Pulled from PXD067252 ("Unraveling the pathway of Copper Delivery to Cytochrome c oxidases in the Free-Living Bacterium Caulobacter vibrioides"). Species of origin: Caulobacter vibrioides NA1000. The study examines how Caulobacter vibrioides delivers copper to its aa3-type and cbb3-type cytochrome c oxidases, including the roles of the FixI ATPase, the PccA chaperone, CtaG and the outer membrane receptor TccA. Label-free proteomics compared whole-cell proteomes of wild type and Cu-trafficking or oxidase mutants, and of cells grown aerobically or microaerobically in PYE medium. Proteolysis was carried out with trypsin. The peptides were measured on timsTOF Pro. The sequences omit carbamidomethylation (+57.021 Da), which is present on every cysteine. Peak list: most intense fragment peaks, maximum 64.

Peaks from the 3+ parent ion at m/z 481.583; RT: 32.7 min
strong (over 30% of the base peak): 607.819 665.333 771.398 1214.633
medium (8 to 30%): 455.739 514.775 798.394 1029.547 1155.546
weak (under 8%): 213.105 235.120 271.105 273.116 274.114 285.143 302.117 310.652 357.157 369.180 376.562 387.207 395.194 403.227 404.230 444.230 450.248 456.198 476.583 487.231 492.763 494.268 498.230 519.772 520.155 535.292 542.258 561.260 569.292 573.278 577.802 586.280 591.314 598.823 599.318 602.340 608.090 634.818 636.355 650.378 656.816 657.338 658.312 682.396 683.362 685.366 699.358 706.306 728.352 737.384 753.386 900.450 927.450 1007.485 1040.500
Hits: {"IDWTRPAAEIDR": 0.99}
Modifications: none
Formula: C63H99N19O20
Intensity explained: 61%
Backbone bonds with an ion: 6 of 11
Protein match: Methionyl-tRNA formyltransferase (fmt, B8GYF1)
Position in protein: 211-222
Species: Caulobacter vibrioides
Measured neutral mass: 1441.727 Da
Residues the ladder does not order: T4-R5, P6-E9, I10-D11
Ion assignments:
- 1214.633: y10
- 665.333: y11++
- 607.819: y10++
- 771.398: y7
- 514.775: y9++
- 455.739: y8-NH3++
- 656.816: y11-NH3++
- 387.207: a3
- 1040.500: b9
- 753.386: y7-H2O
- 369.180: internal PAAE
- 498.230: b4-H2O
- 403.227: y3
- 586.280: y5-NH3
- 598.823: y10-H2O++
- 634.818: b11++
- 273.116: y2-NH3